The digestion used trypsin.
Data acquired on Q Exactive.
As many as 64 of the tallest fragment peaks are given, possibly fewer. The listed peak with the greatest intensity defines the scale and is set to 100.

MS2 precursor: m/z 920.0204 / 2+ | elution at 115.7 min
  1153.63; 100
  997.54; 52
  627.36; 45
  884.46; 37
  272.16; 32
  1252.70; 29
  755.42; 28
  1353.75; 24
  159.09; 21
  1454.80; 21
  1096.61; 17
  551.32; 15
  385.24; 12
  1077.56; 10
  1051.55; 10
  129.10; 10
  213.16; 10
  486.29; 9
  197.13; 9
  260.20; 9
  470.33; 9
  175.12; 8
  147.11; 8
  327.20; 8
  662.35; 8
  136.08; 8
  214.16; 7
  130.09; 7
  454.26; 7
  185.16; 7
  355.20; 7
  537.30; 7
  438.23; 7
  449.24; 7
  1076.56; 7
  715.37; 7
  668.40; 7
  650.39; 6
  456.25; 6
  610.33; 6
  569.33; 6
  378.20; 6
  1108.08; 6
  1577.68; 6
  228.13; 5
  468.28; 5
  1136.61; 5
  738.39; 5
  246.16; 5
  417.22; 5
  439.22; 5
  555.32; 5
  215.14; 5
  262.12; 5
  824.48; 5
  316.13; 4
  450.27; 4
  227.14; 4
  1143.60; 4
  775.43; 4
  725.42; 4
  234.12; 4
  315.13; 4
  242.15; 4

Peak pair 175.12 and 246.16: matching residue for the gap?
The spacing of 71.04 matches alanine (A), whose residue mass is 71.04.

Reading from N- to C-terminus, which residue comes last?
R, arginine.

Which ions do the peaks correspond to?
175.12 y1, 197.13 internal LT-H2O, 215.14 internal LT, 246.16 y2, 272.16 b3, 385.24 b4, 417.22 y4, 468.28 b5-H2O, 486.29 b5, 569.33 b6-H2O, 610.33 y6-NH3, 627.36 y6, 668.40 b7-H2O, 725.42 b8-H2O, 738.39 y7-NH3, 755.42 y7, 824.48 b9-H2O, 884.46 y8, 997.54 y9, 1096.61 y10, 1136.61 y11-NH3, 1153.63 y11, 1252.70 y12, 1353.75 y13, 1454.80 y14

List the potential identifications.
  SAILTTVGVLEQPLGNAR - 99%
Looks chimeric with: VLNFALSEEVRPQDTVSVIGGVAGSSK, charge 3, m/z 920.49; its peaks: 147.11 y1, 213.16 b2, 327.20 b3, 378.20 y4, 449.24 y5, 662.35 y8, 775.43 y9